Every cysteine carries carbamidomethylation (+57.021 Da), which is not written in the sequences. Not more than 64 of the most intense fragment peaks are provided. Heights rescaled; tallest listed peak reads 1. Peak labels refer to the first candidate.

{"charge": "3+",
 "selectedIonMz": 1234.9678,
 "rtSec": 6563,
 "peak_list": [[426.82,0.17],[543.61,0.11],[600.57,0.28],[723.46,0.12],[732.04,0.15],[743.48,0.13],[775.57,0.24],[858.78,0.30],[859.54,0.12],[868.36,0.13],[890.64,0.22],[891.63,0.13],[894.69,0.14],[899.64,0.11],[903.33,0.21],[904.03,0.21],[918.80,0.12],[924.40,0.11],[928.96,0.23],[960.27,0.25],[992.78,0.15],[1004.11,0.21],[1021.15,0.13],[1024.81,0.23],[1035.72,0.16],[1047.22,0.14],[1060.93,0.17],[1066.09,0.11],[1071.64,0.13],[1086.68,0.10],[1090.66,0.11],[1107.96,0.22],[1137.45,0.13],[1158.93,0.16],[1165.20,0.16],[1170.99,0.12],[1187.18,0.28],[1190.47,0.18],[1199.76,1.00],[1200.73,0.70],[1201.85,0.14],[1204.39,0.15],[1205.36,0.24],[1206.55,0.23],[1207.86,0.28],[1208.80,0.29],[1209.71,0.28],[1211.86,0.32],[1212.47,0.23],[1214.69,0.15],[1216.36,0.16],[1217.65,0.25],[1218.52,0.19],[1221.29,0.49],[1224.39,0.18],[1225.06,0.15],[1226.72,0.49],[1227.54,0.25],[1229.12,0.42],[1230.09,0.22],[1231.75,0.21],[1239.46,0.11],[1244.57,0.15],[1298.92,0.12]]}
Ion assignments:
1199.76 y11
1200.73 y11 13C
1226.72 b11-H2O
1221.29 y24-H2O++
1229.12 precursor-H2O+++
600.57 y11++
1227.54 b11-H2O 13C
775.57 y7
890.64 y8
903.33 b17++
732.04 b13++
891.63 y8 13C
1021.15 y20++
1071.64 y21++
1298.92 y12
Call: DGADLFCRVPISMVTAALSGEITVPVIDGSQTQVR
Match confidence: 0.90
Theoretical neutral mass: 3701.8757 Da; Mass error: +1.6 ppm; Intensity explained: 36%; Taxon: Methylorubrum extorquens; Measured neutral mass: 3701.882 Da; Order not shown by the fragments: D1-M13, L18-T23, P25-I27, G29-R35

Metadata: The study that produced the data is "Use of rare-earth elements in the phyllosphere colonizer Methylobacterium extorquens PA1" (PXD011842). Sample organism: Methylorubrum extorquens PA1. Sample details: strain: PA1; material: bacterial cells. Proteolytic enzyme: trypsin. How were the spectra acquired? On Orbitrap Fusion, using HCD. Low-resolution MS/MS; allow 0.5 m/z on fragment masses.